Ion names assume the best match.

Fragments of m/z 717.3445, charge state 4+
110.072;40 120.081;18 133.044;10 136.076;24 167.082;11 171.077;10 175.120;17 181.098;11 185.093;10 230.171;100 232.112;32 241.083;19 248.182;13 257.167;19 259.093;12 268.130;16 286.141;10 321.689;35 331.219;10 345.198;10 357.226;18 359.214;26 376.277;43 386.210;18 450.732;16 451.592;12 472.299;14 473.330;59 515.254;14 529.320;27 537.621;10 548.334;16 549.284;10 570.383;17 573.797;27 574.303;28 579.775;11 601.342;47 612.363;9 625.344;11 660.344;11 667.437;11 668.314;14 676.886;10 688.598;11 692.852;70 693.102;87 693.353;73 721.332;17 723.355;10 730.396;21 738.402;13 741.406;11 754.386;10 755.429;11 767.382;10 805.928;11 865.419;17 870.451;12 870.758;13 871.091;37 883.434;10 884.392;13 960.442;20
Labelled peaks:
230.171,intact tag
693.102,precursor-98^4+ isotope
693.353,precursor-98^4+ 2nd isotope
692.852,precursor-98^4+
601.342,b3
110.072,immonium H
321.689,y5-98^2+
359.214,b1
257.167,y4-98^2+
386.210,y6-98^2+
357.226,y3-98
175.120,y1
548.334,b5^2+
450.732,y7-98^2+
472.299,b2
515.254,y8-98^2+
738.402,b4
870.451,b10^2+
451.592,b7^3+
579.775,y9-98^2+
805.928,b9^2+
741.406,b8^2+
676.886,b7^2+
331.219,a1
537.621,b9^3+
612.363,b6^2+
Match: (tmt)-ELEHK(tmt)QEEEEEEEERLS(ph)R - 99%
Mods: a TMT 6/10/11-plex tag on the N-terminus, a TMT 6/10/11-plex tag on K5 and phosphorylation on S17; Precursor error: +1.9 ppm; Explained intensity: 52%; Bond coverage: 11 of 17; Protein match: Chromogranin-A (Chga, P26339); Taxon: Mus musculus; Measured neutral mass: 2865.349 Da

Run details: The sample analysed here came from Mus musculus. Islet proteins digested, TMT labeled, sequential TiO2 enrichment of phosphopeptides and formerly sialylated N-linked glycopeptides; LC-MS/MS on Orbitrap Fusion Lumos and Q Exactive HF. Experimental condition: strain: C57BL/6J; material: pancreatic islets.